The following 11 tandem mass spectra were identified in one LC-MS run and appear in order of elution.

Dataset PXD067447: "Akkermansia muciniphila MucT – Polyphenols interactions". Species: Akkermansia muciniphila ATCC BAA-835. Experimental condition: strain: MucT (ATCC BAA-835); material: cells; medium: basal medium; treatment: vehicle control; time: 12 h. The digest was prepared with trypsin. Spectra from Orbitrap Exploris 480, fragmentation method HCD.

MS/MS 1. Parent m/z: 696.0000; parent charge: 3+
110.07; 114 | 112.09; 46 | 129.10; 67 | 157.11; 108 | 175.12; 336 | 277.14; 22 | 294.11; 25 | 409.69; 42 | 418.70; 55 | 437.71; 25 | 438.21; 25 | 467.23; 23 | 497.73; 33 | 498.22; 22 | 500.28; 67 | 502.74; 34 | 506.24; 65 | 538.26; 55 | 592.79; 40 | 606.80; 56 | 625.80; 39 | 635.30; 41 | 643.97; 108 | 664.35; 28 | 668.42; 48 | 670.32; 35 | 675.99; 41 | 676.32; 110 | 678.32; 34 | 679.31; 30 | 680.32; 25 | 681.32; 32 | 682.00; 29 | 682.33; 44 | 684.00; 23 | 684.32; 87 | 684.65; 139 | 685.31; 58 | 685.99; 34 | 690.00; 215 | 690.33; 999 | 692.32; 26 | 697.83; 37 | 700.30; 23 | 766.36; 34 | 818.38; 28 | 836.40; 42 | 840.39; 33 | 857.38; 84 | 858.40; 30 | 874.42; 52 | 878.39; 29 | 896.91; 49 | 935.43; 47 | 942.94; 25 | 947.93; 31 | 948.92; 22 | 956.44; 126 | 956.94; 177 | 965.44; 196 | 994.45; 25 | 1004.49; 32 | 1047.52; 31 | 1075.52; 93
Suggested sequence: RHNFHGSPAAHGSMMHRR 99%
From protein: Large ribosomal subunit protein uL3 (rplC, B2UMU0) | Species: Akkermansia muciniphila | Residues whose order the peaks leave open: N3-F4, G6-S7, S13-H16
What each peak is: imm H 110.07 | imm R-NH3 112.09 | y1-H2O 157.11 | y1 175.12 | b2-NH3 277.14 | b7-H2O(2+) 409.69 | b7(2+) 418.70 | y7(2+) 437.71 | y7(2+) M+1 438.21 | b8(2+) 467.23 | y8-NH3(2+) 497.73 | b9(2+) 502.74 | y8(2+) 506.24 | b10(2+) 538.26 | b11(2+) 606.80 | y11(2+) 625.80 | b12(2+) 635.30 | y17(3+) 643.97 | prec-H2O(3+) 690.00 | prec-NH3(3+) 690.33 | y13(2+) 697.83 | y14(2+) 766.36 | b7-H2O 818.38 | b7 836.40 | y7-NH3 857.38 | y7 874.42 | b16(2+) 878.39 | y16(2+) 896.91 | b17-NH3(2+) 947.93 | b17(2+) 956.44 | y17-NH3(2+) 956.94 | y17(2+) 965.44 | y8-NH3 994.45 | b9 1004.49 | a10 1047.52 | b10 1075.52

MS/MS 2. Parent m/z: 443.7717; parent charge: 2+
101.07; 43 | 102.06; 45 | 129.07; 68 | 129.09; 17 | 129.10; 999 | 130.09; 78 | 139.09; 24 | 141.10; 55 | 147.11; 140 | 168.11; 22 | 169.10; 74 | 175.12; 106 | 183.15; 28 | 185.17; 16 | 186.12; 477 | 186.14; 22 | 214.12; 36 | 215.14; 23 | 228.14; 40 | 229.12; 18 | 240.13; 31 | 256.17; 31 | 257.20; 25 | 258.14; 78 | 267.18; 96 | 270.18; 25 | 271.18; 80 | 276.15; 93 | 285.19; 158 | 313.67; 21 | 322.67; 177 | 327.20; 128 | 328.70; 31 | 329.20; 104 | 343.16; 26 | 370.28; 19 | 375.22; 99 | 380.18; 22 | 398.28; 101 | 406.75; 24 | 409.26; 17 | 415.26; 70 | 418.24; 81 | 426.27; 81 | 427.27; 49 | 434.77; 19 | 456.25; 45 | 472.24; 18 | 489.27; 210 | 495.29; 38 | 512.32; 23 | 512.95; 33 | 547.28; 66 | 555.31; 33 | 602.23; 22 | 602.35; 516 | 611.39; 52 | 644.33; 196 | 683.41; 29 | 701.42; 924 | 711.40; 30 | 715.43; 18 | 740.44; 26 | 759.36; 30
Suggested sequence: GKVLNVEK 99%
From protein: DNA gyrase subunit B (gyrB, B2URM5) | Species: Akkermansia muciniphila | Residues whose order the peaks leave open: none
What each peak is: imm E 102.06 | y1-H2O 129.10 | y1-NH3 130.09 | y1 147.11 | b2-H2O 168.11 | b2-NH3 169.10 | b2 186.12 | internal NV 214.12 | internal LN 228.14 | internal VE 229.12 | a3 257.20 | y2-H2O 258.14 | b3-H2O 267.18 | y2 276.15 | b3 285.19 | internal VLN 327.20 | internal NVE 343.16 | a4 370.28 | y3 375.22 | b4 398.28 | y7-NH3(2+) 406.75 | y7(2+) 415.26 | internal VLNV 426.27 | prec-H2O(2+) 434.77 | internal LNVE 456.25 | y4-NH3 472.24 | y4 489.27 | b5-NH3 495.29 | b5 512.32 | y5 602.35 | b6 611.39 | y6-H2O 683.41 | y6 701.42
Probably co-isolated: GADPESVGR/2 at m/z 444.21, with b2 129.07 | y1 175.12 | y4 418.24 | y5 547.28 | y6 644.33 | y7 759.36

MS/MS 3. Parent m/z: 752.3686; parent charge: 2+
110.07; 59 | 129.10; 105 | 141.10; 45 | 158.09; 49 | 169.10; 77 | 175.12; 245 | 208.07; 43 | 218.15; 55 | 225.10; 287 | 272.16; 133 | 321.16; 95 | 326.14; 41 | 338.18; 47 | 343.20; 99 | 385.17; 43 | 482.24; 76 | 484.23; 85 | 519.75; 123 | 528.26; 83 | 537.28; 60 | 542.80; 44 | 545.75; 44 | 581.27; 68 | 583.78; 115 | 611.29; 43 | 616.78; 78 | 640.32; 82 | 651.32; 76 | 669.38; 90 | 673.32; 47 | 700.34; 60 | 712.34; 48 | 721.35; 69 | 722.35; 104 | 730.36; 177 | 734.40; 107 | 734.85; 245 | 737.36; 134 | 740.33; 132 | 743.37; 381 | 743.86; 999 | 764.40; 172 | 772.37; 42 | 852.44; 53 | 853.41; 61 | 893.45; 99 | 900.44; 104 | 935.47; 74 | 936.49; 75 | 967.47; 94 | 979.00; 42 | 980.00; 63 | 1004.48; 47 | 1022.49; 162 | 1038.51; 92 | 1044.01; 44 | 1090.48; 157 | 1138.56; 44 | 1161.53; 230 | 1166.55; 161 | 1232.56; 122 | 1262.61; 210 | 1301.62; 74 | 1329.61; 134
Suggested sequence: SHTREELNAQYR 99%
From protein: Multifunctional fusion protein (murB, B2UPW2) | Species: Akkermansia muciniphila | Residues whose order the peaks leave open: S1-H2
What each peak is: imm H 110.07 | y1-NH3 158.09 | y1 175.12 | b2 225.10 | y2-NH3 321.16 | b3 326.14 | y2 338.18 | b4 482.24 | b8(2+) 484.23 | b9(2+) 519.75 | y4 537.28 | b10(2+) 583.78 | b5 611.29 | y10(2+) 640.32 | y5 651.32 | y11-NH3(2+) 700.34 | a6 712.34 | b6 740.33 | prec-H2O(2+) 743.37 | prec-NH3(2+) 743.86 | y6 764.40 | b7 853.41 | y7 893.45 | b8 967.47 | y8-H2O 1004.48 | y8 1022.49 | b9 1038.51 | a10 1138.56 | b10 1166.55 | y10-NH3 1262.61 | a11 1301.62 | b11 1329.61

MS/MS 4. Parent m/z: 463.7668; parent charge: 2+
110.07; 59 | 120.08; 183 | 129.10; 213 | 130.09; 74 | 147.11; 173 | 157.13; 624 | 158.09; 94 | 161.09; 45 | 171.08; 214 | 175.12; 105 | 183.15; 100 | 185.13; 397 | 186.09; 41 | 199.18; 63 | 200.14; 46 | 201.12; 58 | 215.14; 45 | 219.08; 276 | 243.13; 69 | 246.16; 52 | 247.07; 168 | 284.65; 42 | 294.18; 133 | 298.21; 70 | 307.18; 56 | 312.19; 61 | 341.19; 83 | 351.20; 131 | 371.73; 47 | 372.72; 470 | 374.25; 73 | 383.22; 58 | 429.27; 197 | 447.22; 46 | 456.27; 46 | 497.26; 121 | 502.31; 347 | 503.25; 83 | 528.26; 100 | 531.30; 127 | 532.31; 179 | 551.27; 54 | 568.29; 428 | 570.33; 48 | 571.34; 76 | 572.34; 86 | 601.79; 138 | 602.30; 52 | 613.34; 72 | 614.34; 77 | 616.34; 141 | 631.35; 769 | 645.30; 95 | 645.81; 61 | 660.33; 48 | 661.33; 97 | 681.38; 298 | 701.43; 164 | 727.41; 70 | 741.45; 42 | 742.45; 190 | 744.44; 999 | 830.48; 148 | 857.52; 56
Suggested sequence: NAPLPMRK 90%
From protein: Transcription termination/antitermination protein NusG (nusG, B2UQY7) | Species: Akkermansia muciniphila | Residues whose order the peaks leave open: N1-A2, P3-L4, P5-R7
What each peak is: y1-H2O 129.10 | y1-NH3 130.09 | y1 147.11 | a2 158.09 | b2 186.09 | y4 531.30 | y6 741.45

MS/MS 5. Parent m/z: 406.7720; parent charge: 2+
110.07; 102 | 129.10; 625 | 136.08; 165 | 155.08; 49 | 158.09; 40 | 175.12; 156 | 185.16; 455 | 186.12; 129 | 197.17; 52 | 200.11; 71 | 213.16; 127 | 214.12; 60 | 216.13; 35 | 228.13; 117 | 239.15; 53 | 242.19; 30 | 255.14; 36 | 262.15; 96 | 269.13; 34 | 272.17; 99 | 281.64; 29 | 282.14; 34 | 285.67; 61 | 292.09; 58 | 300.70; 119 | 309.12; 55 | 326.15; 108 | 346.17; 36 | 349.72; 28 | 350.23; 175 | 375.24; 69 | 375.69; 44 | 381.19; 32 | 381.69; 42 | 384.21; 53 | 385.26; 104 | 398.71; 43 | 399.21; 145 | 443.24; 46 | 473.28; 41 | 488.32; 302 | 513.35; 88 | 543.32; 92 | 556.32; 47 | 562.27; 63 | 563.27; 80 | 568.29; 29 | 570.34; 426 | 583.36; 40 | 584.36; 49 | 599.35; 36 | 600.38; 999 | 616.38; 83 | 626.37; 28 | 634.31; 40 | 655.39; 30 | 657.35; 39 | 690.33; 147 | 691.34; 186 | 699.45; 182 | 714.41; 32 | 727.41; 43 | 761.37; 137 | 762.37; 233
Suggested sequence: IVSKIPR 99%
From protein: DEAD-box ATP-dependent RNA helicase RhpA (Amuc_0015, B2UL73) | Species: Akkermansia muciniphila | Residues whose order the peaks leave open: none
What each peak is: y1-NH3 158.09 | y1 175.12 | a2 185.16 | b2 213.16 | y2-NH3 255.14 | y2 272.17 | y5(2+) 300.70 | y6(2+) 350.23 | y3 385.26 | y4 513.35 | y5-NH3 583.36 | y5 600.38 | y6 699.45
Probably co-isolated: KLNVAGAYHSR/3 at m/z 405.89, with b2 242.19 | y2 262.15 | y3 399.21 | y4 562.27 | y6 690.33 | y7 761.37

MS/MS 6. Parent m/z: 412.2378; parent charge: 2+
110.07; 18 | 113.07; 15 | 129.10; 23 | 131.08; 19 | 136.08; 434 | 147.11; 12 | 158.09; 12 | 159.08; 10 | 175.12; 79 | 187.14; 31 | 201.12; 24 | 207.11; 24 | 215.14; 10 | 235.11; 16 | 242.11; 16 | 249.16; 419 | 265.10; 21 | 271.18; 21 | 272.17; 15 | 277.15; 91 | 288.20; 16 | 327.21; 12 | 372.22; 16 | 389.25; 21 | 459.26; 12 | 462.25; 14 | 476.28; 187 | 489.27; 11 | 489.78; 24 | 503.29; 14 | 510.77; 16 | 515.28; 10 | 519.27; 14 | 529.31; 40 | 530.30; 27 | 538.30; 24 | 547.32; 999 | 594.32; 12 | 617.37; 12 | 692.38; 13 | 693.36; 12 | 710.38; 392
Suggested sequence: LYASTLR 99%
From protein: Uncharacterized protein (Amuc_1985, B2UNT0) | Species: Akkermansia muciniphila | Residues whose order the peaks leave open: none
What each peak is: internal AS-CO 131.08 | imm Y 136.08 | y1-NH3 158.09 | internal AS 159.08 | y1 175.12 | internal TL-CO 187.14 | internal YA-CO 207.11 | internal TL 215.14 | internal YA 235.11 | a2 249.16 | y2-NH3 271.18 | b2 277.15 | y2 288.20 | y3-NH3 372.22 | y3 389.25 | y4-NH3 459.26 | y4 476.28 | y5-H2O 529.31 | y5-NH3 530.30 | y5 547.32 | y6-H2O 692.38 | y6-NH3 693.36 | y6 710.38

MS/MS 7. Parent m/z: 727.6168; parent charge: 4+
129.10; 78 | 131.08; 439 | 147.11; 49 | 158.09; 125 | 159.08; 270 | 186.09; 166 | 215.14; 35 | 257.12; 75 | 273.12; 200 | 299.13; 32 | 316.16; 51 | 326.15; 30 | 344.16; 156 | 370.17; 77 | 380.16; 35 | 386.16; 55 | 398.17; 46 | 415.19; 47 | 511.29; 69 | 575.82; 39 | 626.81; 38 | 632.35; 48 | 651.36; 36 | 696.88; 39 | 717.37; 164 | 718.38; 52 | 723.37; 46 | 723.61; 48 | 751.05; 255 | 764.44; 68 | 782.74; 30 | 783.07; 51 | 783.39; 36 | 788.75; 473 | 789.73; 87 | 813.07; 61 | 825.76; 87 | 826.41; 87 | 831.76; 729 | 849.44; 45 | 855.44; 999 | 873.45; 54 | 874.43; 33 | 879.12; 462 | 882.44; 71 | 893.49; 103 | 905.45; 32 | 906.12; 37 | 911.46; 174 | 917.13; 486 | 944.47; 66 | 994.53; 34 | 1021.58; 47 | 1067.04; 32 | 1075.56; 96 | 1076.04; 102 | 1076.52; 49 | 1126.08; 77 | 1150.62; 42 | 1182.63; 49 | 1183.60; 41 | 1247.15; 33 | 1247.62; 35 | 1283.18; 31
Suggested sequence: SANAAEITPSRSSNEELEKELNRYAK 99%
From protein: Uncharacterized protein (Amuc_1100, B2UR41) | Species: Akkermansia muciniphila | Residues whose order the peaks leave open: S1-A2, S10-R11, S12-E15, N22-A25
What each peak is: y1-H2O 129.10 | a2 131.08 | y1 147.11 | internal AN-CO 158.09 | b2 159.08 | internal AN 186.09 | internal IT 215.14 | internal ANA 257.12 | b3 273.12 | a4 316.16 | b4-H2O 326.15 | b4 344.16 | internal NAAE 386.16 | b5-NH3 398.17 | b5 415.19 | y8(2+) 511.29 | y9(2+) 575.82 | y10(2+) 632.35 | y5 651.36 | y11(2+) 696.88 | y18(3+) 717.37 | prec-NH3(4+) 723.37 | prec-NH3(4+) M+1 723.61 | y19(3+) 751.05 | y6 764.44 | y20(3+) 788.75 | y21(3+) 831.76 | b9 855.44 | y23(3+) 879.12 | y7 893.49 | y15(2+) 905.45 | y24(3+) 917.13 | y8 1021.58 | y18-NH3(2+) 1067.04 | y18(2+) 1075.56 | y19(2+) 1126.08 | y9 1150.62 | y20(2+) 1182.63 | y21(2+) 1247.15

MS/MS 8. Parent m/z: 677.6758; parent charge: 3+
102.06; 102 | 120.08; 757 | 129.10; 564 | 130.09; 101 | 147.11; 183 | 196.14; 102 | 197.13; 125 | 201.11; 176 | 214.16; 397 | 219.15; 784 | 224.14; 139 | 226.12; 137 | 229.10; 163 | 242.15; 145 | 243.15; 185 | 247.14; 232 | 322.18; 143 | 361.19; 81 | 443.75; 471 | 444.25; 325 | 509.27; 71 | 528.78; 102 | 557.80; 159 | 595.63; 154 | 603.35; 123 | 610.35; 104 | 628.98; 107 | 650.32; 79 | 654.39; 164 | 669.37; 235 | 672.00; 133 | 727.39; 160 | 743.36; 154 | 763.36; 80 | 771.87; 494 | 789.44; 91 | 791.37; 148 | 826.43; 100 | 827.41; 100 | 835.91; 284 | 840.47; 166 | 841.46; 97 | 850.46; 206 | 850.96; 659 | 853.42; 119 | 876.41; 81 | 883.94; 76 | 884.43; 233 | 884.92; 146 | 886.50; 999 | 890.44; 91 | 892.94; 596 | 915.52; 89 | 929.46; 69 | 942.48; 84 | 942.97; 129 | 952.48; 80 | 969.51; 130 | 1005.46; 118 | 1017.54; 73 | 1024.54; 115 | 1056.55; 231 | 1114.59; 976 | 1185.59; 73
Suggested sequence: FVNKGWNESELNRFYK 99%
From protein: PA14 domain-containing protein (Amuc_1246, B2URI6) | Species: Akkermansia muciniphila | Residues whose order the peaks leave open: N12-Y15
What each peak is: imm E 102.06 | imm F 120.08 | y1-H2O 129.10 | y1-NH3 130.09 | y1 147.11 | a2 219.15 | b2 247.14 | b3 361.19 | y8(2+) 528.78 | y14(3+) 595.63 | y10(2+) 650.32 | prec-NH3(3+) 672.00 | y5 727.39 | y11(2+) 743.36 | y12-NH3(2+) 763.36 | y12(2+) 771.87 | y13-NH3(2+) 827.41 | y13(2+) 835.91 | y6 840.47 | y14-H2O(2+) 883.94 | y14-NH3(2+) 884.43 | y14(2+) 892.94 | y15(2+) 942.48 | y7-NH3 952.48 | y7 969.51 | y8 1056.55 | y9 1185.59
Probably co-isolated: DFSRGDLVDAEGDPIPAEK/3 at m/z 677.66, with y4 444.25 | y6 654.39 | b7 791.37 | y8 826.43 | b8 890.44 | b9 1005.46

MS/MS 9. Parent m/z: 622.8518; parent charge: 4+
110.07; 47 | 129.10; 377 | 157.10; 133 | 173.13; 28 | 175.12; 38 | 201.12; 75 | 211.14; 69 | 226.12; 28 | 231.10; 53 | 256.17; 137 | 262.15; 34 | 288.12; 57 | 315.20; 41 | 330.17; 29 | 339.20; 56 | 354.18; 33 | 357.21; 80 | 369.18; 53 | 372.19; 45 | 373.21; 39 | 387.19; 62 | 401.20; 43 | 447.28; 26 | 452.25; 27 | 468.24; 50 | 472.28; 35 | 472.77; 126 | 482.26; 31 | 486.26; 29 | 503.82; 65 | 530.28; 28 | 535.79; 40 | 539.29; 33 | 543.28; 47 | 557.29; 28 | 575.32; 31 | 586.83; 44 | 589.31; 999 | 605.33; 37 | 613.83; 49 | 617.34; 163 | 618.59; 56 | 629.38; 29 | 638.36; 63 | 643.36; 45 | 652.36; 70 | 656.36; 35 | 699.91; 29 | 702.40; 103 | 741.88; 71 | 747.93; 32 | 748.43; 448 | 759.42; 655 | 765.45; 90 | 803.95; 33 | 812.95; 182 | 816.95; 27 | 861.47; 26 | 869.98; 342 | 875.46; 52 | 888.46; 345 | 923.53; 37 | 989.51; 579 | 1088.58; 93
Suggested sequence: ATDKNITIHTSKGDIKLTVFASK 90%
From protein: Peptidyl-prolyl cis-trans isomerase (Amuc_1026, B2UQW7) | Species: Akkermansia muciniphila | Residues whose order the peaks leave open: A1-D3, K4-I6, T7-H9, T10-D14, T18-V19, F20-K23
What each peak is: imm H 110.07 | y1-H2O 129.10 | b3 288.12 | y8(2+) 447.28 | y4 452.25 | y9(2+) 503.82 | b10-H2O(2+) 539.29 | b16(3+) 575.32 | prec-NH3(4+) 618.59 | y6 652.36 | b14(2+) 741.88 | y14(2+) 747.93 | y7 765.45 | y17(2+) 923.53
Probably co-isolated: GVVTEGIPMVSR/2 at m/z 622.84, with b2 157.10 | y1 175.12 | b3 256.17 | y2 262.15 | b4 357.21 | b5 486.26 | b6 543.28 | y5 589.31 | b7 656.36 | y6 702.40 | y7 759.42 | y8 888.46 | y9 989.51 | y10 1088.58

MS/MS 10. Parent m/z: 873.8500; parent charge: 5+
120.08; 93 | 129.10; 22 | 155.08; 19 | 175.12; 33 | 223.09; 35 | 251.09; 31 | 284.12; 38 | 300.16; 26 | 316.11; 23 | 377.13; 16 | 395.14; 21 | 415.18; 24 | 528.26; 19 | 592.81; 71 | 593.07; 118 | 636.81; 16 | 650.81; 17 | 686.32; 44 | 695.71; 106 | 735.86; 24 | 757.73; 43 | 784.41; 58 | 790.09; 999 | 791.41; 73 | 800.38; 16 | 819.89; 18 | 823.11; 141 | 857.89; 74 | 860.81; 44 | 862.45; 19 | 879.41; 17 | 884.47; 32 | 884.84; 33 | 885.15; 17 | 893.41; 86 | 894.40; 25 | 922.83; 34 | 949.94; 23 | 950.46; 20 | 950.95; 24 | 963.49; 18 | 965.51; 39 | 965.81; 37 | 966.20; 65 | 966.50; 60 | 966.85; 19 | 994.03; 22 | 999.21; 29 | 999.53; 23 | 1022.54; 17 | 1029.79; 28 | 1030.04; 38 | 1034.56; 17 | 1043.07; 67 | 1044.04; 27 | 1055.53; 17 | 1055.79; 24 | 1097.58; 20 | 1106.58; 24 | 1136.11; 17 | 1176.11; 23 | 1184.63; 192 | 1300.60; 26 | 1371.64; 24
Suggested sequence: FCGSLGDQIHEIAVEDALVPGEPFWSNYVRGVLANLHRR 90%
From protein: Galactokinase (Amuc_0969, B2UQR6) | Species: Akkermansia muciniphila | Residues whose order the peaks leave open: F1-C2, G3-S4, L5-I12, G21-E22, P23-R38
What each peak is: imm F 120.08 | internal PG 155.08 | y1 175.12 | a2 223.09 | b2 251.09 | internal PGE 284.12 | internal AVE 300.16 | internal EDA 316.11 | b4-H2O 377.13 | b4 395.14 | internal AVED 415.18 | b12(2+) 650.81 | b13(2+) 686.32 | y17(3+) 695.71 | b14(2+) 735.86 | y19(3+) 757.73 | y20(3+) 790.09 | b15(2+) 800.38 | y21(3+) 823.11 | b16(2+) 857.89 | y22(3+) 860.81 | b17(2+) 893.41 | y24(3+) 922.83 | y27(3+) 1022.54 | y17-NH3(2+) 1034.56 | y17(2+) 1043.07 | y19(2+) 1136.11 | y20-NH3(2+) 1176.11 | y20(2+) 1184.63 | b12 1300.60 | b13 1371.64

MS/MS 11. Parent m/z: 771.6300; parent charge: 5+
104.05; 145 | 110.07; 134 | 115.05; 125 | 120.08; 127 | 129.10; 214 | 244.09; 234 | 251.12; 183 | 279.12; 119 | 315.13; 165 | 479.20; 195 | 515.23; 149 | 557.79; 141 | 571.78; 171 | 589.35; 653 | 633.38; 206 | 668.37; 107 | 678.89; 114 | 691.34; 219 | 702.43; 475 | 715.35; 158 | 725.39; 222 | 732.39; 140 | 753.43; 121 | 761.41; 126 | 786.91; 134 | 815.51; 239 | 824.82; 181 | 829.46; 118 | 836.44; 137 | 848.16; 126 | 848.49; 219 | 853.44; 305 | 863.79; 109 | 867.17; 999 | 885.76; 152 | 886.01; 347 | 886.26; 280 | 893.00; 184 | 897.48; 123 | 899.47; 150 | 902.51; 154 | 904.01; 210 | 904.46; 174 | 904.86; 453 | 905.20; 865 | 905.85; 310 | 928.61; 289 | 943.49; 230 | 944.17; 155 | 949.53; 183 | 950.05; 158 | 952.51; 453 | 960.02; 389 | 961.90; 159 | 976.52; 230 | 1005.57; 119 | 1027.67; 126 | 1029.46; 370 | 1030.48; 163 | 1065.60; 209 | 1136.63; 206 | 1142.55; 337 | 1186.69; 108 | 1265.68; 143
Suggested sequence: GGEAPEKTAMGILGAVEHLLVRFPDTHVLLLGIFPR 90%
From protein: Lipolytic protein G-D-S-L family (Amuc_0022, B2UL80) | Species: Akkermansia muciniphila | Residues whose order the peaks leave open: P5-G11, A15-V16, E17-D25, G32-R36
What each peak is: imm M 104.05 | imm H 110.07 | b2 115.05 | imm F 120.08 | b3 244.09 | b4 315.13 | b11(2+) 515.23 | b12(2+) 571.78 | y5 589.35 | y11(2+) 633.38 | y6 702.43 | y7 815.51 | y22(3+) 848.16 | y22(3+) M+1 848.49 | b25(3+) 863.79 | y23(3+) 867.17 | b26(3+) 897.48 | y24(3+) 904.86 | y24(3+) M+1 905.20 | y8 928.61 | y9 1027.67 | b11 1029.46 | b12 1142.55 | y20(2+) 1186.69